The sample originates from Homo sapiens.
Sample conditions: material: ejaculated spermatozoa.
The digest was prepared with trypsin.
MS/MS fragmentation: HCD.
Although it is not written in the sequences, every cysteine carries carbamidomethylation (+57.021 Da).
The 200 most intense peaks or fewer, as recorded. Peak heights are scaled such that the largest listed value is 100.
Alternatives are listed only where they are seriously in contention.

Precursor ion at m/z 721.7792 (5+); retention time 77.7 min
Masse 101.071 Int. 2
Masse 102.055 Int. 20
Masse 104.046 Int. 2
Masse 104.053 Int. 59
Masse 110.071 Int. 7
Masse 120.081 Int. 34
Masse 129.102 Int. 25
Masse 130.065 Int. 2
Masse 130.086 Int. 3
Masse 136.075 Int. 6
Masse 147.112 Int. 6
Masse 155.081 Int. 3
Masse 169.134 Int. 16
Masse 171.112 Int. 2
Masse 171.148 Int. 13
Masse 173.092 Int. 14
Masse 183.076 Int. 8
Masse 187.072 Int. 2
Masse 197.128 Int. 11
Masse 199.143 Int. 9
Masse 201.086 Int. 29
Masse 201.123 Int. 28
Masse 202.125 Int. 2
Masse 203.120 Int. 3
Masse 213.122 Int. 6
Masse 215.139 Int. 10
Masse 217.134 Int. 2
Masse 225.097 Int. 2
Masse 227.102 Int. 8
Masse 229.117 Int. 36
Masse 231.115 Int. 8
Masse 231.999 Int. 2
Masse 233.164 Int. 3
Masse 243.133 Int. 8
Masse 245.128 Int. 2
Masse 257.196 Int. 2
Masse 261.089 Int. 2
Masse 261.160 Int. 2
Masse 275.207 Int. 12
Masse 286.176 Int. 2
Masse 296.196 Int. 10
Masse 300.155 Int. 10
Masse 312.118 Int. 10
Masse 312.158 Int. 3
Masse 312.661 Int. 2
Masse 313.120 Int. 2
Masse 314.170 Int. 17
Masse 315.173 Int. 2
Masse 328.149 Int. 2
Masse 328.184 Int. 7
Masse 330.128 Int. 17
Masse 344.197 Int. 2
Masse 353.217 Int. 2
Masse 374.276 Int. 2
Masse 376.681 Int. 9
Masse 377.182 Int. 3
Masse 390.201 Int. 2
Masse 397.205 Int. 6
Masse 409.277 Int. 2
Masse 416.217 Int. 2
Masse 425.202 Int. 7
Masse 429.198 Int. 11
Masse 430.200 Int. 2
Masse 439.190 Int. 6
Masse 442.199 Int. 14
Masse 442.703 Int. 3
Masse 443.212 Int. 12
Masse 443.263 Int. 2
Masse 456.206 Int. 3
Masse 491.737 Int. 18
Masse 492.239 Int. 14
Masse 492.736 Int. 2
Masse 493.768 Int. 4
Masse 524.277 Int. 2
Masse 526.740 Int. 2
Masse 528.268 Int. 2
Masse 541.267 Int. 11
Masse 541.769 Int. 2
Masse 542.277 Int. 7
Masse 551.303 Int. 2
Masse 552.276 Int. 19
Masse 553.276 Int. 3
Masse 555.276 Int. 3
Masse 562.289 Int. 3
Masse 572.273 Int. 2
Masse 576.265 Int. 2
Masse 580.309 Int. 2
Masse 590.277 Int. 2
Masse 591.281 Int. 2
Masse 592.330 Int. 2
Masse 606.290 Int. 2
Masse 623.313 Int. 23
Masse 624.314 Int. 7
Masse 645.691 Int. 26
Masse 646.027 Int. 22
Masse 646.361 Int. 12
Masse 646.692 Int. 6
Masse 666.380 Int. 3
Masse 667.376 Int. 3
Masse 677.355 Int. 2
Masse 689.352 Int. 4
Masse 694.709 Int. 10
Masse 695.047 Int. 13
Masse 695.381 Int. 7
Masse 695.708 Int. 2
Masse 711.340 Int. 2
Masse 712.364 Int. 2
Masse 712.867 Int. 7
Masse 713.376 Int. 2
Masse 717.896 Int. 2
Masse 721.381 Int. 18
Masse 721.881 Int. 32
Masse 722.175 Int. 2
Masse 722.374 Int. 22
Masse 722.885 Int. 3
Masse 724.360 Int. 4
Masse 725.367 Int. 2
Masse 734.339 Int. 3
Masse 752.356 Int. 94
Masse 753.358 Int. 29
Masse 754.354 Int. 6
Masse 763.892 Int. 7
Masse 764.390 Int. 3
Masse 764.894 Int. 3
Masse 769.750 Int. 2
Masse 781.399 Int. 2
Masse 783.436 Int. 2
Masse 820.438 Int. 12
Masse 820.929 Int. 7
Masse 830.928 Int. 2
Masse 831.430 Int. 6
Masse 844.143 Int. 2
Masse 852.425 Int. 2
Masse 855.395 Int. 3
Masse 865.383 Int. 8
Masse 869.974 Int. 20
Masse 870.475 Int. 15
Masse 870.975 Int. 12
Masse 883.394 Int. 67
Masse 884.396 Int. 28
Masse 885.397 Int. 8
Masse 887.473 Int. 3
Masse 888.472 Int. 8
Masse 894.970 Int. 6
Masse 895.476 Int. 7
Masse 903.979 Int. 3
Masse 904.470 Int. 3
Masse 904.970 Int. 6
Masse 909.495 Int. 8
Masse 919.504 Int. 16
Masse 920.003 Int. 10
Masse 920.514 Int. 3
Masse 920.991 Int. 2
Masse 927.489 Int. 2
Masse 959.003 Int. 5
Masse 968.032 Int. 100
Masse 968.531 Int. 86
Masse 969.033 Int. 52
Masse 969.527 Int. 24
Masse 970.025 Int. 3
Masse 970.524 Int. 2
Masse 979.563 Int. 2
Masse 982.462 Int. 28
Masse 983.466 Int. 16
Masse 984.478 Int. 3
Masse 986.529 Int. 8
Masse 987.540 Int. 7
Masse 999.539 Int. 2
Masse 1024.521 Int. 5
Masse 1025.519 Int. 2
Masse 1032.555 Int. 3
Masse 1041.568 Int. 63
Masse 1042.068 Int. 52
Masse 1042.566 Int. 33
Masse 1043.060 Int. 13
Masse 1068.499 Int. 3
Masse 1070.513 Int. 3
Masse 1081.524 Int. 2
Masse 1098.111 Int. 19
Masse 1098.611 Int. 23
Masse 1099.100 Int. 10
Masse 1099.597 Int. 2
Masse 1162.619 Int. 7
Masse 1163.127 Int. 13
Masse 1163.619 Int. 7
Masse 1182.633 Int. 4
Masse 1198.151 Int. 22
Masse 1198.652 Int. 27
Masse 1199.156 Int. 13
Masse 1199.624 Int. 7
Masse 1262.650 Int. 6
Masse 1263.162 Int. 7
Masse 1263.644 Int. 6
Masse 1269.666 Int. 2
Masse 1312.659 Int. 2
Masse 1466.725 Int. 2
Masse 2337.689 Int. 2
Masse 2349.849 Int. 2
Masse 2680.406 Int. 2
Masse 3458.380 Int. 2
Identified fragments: y16++ = 968.03; b7 = 752.36; y16++ isotope = 968.53; b8 = 883.39; y17++ = 1041.57; Imm-M = 104.05; y17++ isotope = 1042.07; y16++ 2nd isotope = 969.03; internal-DL = 229.12; Imm-F = 120.08; y17++ 2nd isotope = 1042.57; b7 isotope = 753.36; internal-AE = 201.09; b9 = 982.46; b8 isotope = 884.40; internal-DL-CO = 201.12; y20++ isotope = 1198.65; y16+++ = 645.69; y1-H2O = 129.10; y16++ 3rd isotope = 969.53; b6 = 623.31; y18++ isotope = 1098.61; y16+++ isotope = 646.03; y20++ = 1198.15; Imm-E = 102.06; y14++ = 869.97; b5 = 552.28; y18++ = 1098.11; b9++ = 491.74; internal-LAE = 314.17; internal-EAE = 330.13; internal-PV-CO = 169.13; y15++ = 919.50; b9 isotope = 983.47; y14++ isotope = 870.48; b9++ isotope = 492.24; internal-AE-CO = 173.09; b8++ = 442.20; y19++ isotope = 1163.13; y17+++ isotope = 695.05; y17++ 3rd isotope = 1043.06; y20++ 2nd isotope = 1199.16; internal-VV-CO = 171.15; y2 = 275.21; y16+++ 2nd isotope = 646.36; y14++ 2nd isotope = 870.98; internal-EAEI = 443.21; y13++ = 820.44; internal-PV = 197.13; b10++ = 541.27; internal-DLAE = 429.20; internal-LT = 215.14; internal-DLA = 300.16; internal-PVV = 296.20; internal-EAE-H2O = 312.12; y17+++ = 694.71; y15++ isotope = 920.00; internal-VV = 199.14; b7++ = 376.68; internal-EI = 243.13; internal-AE-H2O = 183.08; y7 = 909.50; b8 2nd isotope = 885.40; internal-MV = 231.12; b8-H2O = 865.38; y19++ = 1162.62; b6 isotope = 624.31; y19++ 2nd isotope = 1163.62; Imm-H = 110.07; y17+++ 2nd isotope = 695.38; internal-VDL = 328.18; y12++ = 763.89; y21++ isotope = 1263.16; y16+++ 3rd isotope = 646.69; y21++ = 1262.65; b4 = 439.19; Imm-Y = 136.08; y1 = 147.11; y8 = 1024.52; a7 = 724.36; internal-MV-CO = 203.12; a8 = 855.40; y1-NH3 = 130.09; b7++ isotope = 377.18; b6++ = 312.16; internal-IF-CO = 233.16; y12++ isotope = 764.39; b5 isotope = 553.28; b7-H2O = 734.34; y5 = 666.38; y12++ 2nd isotope = 764.89; y17-H2O++ = 1032.56; b8++ isotope = 442.70; b10 = 1081.52; b10++ isotope = 541.77; b2-H2O++ = 104.05; y3 = 374.28; internal-IF = 261.16; b6++ isotope = 312.66; y8 isotope = 1025.52; b2 = 225.10; internal-EM = 261.09; a7 isotope = 725.37; internal-EIF = 390.20; y6 = 781.40; internal-LAE isotope = 315.17; internal-EAE-H2O isotope = 313.12; y2-H2O = 257.20; internal-FP = 245.13; internal-DLAE isotope = 430.20; internal-PVVL = 409.28; internal-FPV = 344.20; internal-FP-CO = 217.13; internal-FPVV = 443.26; y14+++ = 580.31; internal-DL-CO isotope = 202.13
Likeliest peptide: HSVDLAEMVVEAEIFPVVLTCLKDKDEYVKK
How sure: firm, 99%
Also possible: none close
Precursor error: +0.8 ppm
Backbone bonds with an ion: 24 of 30
Organism: Homo sapiens
Neutral mass: 3603.860 Da
Order not shown by the fragments: H1-S2, V3-D4, T20-K23, E27-Y28